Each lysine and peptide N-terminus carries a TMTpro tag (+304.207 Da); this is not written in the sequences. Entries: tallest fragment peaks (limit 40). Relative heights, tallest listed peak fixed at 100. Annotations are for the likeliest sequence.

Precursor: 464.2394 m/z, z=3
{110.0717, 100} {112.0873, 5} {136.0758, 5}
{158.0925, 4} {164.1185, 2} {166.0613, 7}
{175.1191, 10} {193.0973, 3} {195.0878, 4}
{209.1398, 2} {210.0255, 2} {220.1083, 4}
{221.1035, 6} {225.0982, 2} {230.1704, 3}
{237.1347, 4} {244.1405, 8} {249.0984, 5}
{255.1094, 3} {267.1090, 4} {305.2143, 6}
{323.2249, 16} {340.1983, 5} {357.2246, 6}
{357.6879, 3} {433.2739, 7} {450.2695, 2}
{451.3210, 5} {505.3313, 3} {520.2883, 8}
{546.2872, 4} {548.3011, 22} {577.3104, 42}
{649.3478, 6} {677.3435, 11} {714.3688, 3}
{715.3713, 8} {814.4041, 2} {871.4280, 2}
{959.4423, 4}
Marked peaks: [(175.12, "y1"), (244.14, "y2"), (357.22, "y3"), (520.29, "y4"), (577.31, "y5"), (714.37, "y6"), (357.69, "y6(2+)"), (433.27, "b1"), (548.30, "b2"), (677.34, "b3"), (814.40, "b4"), (871.43, "b5"), (158.09, "y1-NH3"), (340.20, "y3-NH3"), (649.35, "a3"), (195.09, "internal HG"), (249.10, "internal EH-H2O"), (267.11, "internal EH"), (110.07, "H immonium"), (112.09, "R-NH3 immonium"), (136.08, "Y immonium"), (305.21, "whole tag")]
Match: QDEHGYIS[-18.0106]R - 0.90
Elemental formula: C54[13C]7H92N16[15N]2O19
Precursor error: +0.1 ppm
Matched intensity: 77%
Bond coverage: 8 of 8
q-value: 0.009
From protein: Heat shock protein beta-1 (HSPB1, P04792)
Protein positions: 128-136
Residues the ladder does not order: none

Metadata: Material from Homo sapiens was analysed. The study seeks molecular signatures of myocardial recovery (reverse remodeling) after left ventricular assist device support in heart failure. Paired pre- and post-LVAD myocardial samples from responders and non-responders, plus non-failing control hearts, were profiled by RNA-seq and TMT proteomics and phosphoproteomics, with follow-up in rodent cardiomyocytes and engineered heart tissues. The protease here was trypsin. Tandem mass spectra were obtained on Q Exactive HF-X. The peak lists were processed by MaxQuant, which moves fragments of known charge to their 1+ m/z.